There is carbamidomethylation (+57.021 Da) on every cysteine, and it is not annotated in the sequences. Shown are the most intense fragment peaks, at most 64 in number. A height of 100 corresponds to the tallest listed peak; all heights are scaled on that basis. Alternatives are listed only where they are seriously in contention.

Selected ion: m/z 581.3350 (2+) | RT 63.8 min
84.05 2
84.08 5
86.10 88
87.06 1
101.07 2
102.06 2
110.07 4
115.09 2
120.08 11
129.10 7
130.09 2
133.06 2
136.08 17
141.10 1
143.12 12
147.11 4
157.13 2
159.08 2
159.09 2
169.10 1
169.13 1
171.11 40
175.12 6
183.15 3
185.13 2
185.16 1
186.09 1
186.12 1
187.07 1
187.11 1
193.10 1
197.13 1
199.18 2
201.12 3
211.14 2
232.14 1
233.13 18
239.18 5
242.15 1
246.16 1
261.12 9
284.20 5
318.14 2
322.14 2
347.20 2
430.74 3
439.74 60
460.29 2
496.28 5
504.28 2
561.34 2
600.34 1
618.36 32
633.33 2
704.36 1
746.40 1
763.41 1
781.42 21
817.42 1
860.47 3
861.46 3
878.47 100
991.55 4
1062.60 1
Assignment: VAIPYGTLTAR [very high, 99%]
Chemical formula: C53H88N14O15
Bonds covered: 10 of 10
Observed mass: 1160.655 Da
Order taken from the database: none
Assignments: y1 +R 175.12, y2 +A 246.16, y3 +T 347.20, y4 +L 460.29, y5 +T 561.34, y6 +G 618.36, y7 +Y 781.42, y8 +P 878.47, y8++ 439.74, y9 +I 991.55, y9++ 496.28, y10 +A 1062.60, b2 +VA 171.11, b3 +I 284.20, y6-H2O 600.34, y7-H2O 763.41, y8-H2O++ 430.74, a2 143.12, int. AI-CO 157.13, int. GT 159.08, int. IP-CO 183.15, int. AI 185.13, int. IP 211.14, int. PY-CO 233.13, int. PY 261.12, int. PYG 318.14, int. YGT 322.14, int. PYGTLT 633.33, imm(L/I) 86.10, imm(Y) 136.08

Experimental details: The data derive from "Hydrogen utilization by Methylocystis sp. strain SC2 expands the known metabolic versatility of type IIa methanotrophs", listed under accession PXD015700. Sample: Methylocystis hydrogenophila. The sample: strain: SC2; material: cells. Protein cleavage by trypsin. Mass spectrometer used: Q Exactive.